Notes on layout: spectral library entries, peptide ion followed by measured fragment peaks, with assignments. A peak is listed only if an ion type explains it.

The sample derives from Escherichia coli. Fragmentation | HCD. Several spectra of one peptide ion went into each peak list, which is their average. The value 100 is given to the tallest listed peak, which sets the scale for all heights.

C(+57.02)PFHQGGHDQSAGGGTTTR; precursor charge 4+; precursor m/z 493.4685
101.072;16 <Q immonium>
110.072;33 <H immonium>
133.044;30 <a1>
175.120;39 <y1>
259.141;38 <y2-NH3>
276.167;29 <y2>
287.651;30 <y6-H2O++>
316.162;14 <y7-H2O++>
377.215;72 <y3>
388.827;21 <b10+++>
405.160;19 <b3>
417.838;16 <b11+++>
461.194;12 <b8++>
478.263;26 <y4>
509.702;13 <b9-H2O++>
510.196;19 <b9-NH3++>
518.708;43 <b9++>
535.284;29 <y5>
542.219;14 <b4>
574.226;16 <b10-NH3++>
574.296;11 <y6-H2O>
582.737;25 <b10++>
592.306;32 <y6>
617.247;35 <b11-H2O++>
626.253;22 <b11++>
631.317;43 <y7-H2O>
649.328;100 <y7>
720.365;18 <y8>
807.397;15 <y9>
Probability correct: 0.99

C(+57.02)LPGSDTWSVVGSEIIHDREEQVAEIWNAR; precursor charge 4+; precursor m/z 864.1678
242.111;6 <internal PGS>
246.126;100 <a2>
274.119;14 <b2>
458.187;6 <internal PGSDT>
546.278;7 <y4>
659.351;8 <y5>
713.277;9 <b7-H2O>
731.293;7 <b7>
750.870;8 <y12++>
751.374;10 <y19+++>
859.428;10 <y7>
876.915;16 <y14++>
933.450;13 <y15++>
989.987;12 <y16++>
1055.501;10 <b19++>
1098.544;12 <y29+++>
1126.531;54 <y19++>
1176.069;36 <y20++>
1225.601;16 <y21++>
Probability correct: 0.99